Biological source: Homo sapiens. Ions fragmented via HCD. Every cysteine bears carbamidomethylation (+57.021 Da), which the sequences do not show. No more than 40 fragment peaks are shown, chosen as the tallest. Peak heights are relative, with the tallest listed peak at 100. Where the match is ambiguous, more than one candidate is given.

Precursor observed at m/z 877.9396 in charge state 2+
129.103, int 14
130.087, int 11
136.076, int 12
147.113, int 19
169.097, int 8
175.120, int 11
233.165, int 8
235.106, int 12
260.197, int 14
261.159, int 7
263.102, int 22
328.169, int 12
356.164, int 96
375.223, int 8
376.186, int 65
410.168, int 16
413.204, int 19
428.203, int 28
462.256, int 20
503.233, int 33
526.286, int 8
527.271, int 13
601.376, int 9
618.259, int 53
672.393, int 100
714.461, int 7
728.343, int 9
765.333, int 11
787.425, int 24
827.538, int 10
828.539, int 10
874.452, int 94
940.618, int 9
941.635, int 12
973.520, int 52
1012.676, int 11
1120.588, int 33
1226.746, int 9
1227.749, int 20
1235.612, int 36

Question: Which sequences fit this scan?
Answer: CVLFDFVSDPLSDLK [99%]

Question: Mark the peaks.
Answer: 672.39 is y6, 874.45 is y8, 376.19 is int LFD, 973.52 is y9, 1235.61 is y11, 1120.59 is y10, 787.43 is y7, 263.10 is int FD, 462.26 is y4, 413.20 is int SDPL, 147.11 is y1, 410.17 is int FDF, 129.10 is y1-H2O, 260.20 is y2, 235.11 is int FD-CO, 130.09 is y1-NH3, 233.17 is int LF-CO, 526.29 is int PLSDL, 375.22 is y3, 261.16 is int LF